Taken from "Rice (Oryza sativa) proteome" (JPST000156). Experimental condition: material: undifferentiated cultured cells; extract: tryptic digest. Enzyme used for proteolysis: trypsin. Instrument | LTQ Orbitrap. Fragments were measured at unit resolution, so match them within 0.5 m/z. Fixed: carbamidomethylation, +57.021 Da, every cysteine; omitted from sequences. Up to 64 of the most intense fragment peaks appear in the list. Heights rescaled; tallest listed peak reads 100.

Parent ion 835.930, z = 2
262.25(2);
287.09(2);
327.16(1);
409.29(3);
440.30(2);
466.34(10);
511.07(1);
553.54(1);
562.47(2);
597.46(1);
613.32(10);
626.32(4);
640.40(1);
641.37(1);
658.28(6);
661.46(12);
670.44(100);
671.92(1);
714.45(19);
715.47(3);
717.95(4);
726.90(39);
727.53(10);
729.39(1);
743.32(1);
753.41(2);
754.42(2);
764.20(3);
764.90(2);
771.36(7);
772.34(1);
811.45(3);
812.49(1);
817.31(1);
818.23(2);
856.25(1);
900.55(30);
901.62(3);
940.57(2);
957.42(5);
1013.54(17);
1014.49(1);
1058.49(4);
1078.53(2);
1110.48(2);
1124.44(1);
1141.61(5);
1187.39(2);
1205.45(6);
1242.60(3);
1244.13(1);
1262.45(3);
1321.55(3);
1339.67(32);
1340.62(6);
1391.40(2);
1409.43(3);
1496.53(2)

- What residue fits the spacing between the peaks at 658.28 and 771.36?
  The distance between the peaks is 113.08, which fits the residue mass of leucine or isoleucine (L/I), 113.08.

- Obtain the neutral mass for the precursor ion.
  1669.845 Da; that is (m/z − 1.00728) times 2.

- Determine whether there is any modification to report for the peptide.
  Negative.

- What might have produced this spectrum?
  FALPTQLADTFGFSR [confident, 99%]

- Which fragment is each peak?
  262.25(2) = y2;
287.09(2) = unassigned;
327.16(1) = unassigned;
409.29(3) = y3;
440.30(2) = unassigned;
466.34(10) = y4;
511.07(1) = unassigned;
553.54(1) = unassigned;
562.47(2) = unassigned;
597.46(1) = unassigned;
613.32(10) = y5;
626.32(4) = unassigned;
640.40(1) = unassigned;
641.37(1) = unassigned;
658.28(6) = b6;
661.46(12) = y12-H2O²⁺;
670.44(100) = y12²⁺;
671.92(1) = unassigned;
714.45(19) = y6;
715.47(3) = y6 M+1;
717.95(4) = y13-H2O²⁺;
726.90(39) = y13²⁺;
727.53(10) = unassigned;
729.39(1) = unassigned;
743.32(1) = unassigned;
753.41(2) = unassigned;
754.42(2) = unassigned;
764.20(3) = unassigned;
764.90(2) = unassigned;
771.36(7) = b7;
772.34(1) = b7 M+1;
811.45(3) = y7-H2O;
812.49(1) = y7-H2O M+1;
817.31(1) = unassigned;
818.23(2) = unassigned;
856.25(1) = unassigned;
900.55(30) = y8;
901.62(3) = y8 M+1;
940.57(2) = b9-NH3;
957.42(5) = b9;
1013.54(17) = y9;
1014.49(1) = y9 M+1;
1058.49(4) = b10;
1078.53(2) = unassigned;
1110.48(2) = unassigned;
1124.44(1) = unassigned;
1141.61(5) = y10;
1187.39(2) = unassigned;
1205.45(6) = b11;
1242.60(3) = y11;
1244.13(1) = unassigned;
1262.45(3) = b12;
1321.55(3) = y12-H2O;
1339.67(32) = y12;
1340.62(6) = y12 M+1;
1391.40(2) = unassigned;
1409.43(3) = unassigned;
1496.53(2) = unassigned

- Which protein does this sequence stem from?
  Peptidase A1 domain-containing protein (OsJ_18491, B9FID3), residues 190 to 204; the same sequence is also encoded elsewhere (other genes: 1).

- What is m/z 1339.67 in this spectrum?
  That peak, m/z 1339.67, is y12: the last 12 residues (PTQLADTFGFSR), charge 1+.